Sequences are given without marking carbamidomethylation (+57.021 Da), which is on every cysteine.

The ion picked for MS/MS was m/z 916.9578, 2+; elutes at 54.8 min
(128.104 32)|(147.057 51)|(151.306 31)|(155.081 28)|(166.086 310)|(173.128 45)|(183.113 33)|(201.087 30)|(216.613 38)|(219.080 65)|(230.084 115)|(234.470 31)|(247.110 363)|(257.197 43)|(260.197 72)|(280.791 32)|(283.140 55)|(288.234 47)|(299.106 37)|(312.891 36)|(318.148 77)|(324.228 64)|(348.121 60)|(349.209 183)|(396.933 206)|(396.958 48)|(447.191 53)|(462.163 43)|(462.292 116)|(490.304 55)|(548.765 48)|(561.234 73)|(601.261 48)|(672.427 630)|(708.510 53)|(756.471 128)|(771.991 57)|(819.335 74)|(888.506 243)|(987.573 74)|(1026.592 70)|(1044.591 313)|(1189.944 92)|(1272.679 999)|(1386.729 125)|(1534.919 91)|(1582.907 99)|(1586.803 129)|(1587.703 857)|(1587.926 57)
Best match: VM[Oxidation]AENPMGVSEPLLTTK, high, 99%
Mods: oxidation on M2
Formula: C78H133N19O27S2
Calculated monoisotopic mass: 1831.9060 Da
Precursor mass error: -2.7 ppm
Bonds covered: 10 of 16
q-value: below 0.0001
Annotation:
183.113	b2-CH4SO+
201.087	internal AE
219.080	internal M[Oxidation]A
247.110	b2+
318.148	b3+
324.228	internal PLL
348.121	internal M[Oxidation]AE
349.209	y3+
447.191	b4+
462.163	internal M[Oxidation]AEN
462.292	y4+
561.234	b5+
601.261	internal PMGVSE
672.427	y6+
888.506	y8+
987.573	y9+
1026.592	y10-H2O+
1044.591	y10+
1272.679	y12+
1386.729	y13+
1586.803	y15+

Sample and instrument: The sample was sourced from Schistosoma mansoni. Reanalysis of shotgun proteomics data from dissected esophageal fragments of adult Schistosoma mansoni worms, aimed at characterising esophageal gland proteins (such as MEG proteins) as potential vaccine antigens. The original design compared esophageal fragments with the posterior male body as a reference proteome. Recorded for this sample: material: esophageal fragment of adult worm; time: adult, 45 days after mouse infection. Cleavage enzyme: trypsin. Data were collected on Q Exactive HF.